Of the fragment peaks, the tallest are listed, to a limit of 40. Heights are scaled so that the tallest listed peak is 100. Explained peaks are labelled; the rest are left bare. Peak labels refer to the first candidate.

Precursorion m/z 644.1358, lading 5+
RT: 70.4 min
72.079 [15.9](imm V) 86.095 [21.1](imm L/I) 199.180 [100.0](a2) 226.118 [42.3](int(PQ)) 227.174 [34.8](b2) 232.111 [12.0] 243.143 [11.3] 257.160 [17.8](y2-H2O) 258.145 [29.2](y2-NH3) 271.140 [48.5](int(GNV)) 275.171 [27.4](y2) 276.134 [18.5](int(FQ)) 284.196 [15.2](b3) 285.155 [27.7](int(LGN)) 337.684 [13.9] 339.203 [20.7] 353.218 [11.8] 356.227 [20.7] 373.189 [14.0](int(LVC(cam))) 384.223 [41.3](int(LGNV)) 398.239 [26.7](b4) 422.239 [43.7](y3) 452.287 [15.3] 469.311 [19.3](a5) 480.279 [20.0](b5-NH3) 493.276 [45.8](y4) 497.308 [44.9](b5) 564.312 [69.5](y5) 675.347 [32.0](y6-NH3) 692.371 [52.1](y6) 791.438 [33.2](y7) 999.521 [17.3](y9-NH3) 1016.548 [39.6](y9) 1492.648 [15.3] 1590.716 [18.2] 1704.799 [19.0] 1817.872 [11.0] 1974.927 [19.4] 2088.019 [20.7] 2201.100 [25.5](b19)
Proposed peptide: LLGNVLVC(cam)VLAHH(cam)FGHDFNPQVQAAFQK - speculative, 10% or LLGNVLVC(cam)VLAH(cam)HFGHDFNPQVQAAFQK - speculative, 10% or LLGNVLVC(cam)VLAHHFGH(cam)DFNPQVQAAFQK - speculative, 10% or LLGNVLVC(cam)VLAHHFGHD(cam)FNPQVQAAFQK - speculative, 10% or anything else - tentative, 60%
Observed mass: 3215.643 Da

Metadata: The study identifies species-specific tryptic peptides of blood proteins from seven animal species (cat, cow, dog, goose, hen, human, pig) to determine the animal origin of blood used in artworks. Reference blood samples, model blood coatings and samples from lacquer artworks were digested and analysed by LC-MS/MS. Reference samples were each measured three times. The sample: extract: tryptic peptide digest. Digestion of the proteins employed trypsin. Spectrometer: timsTOF HT.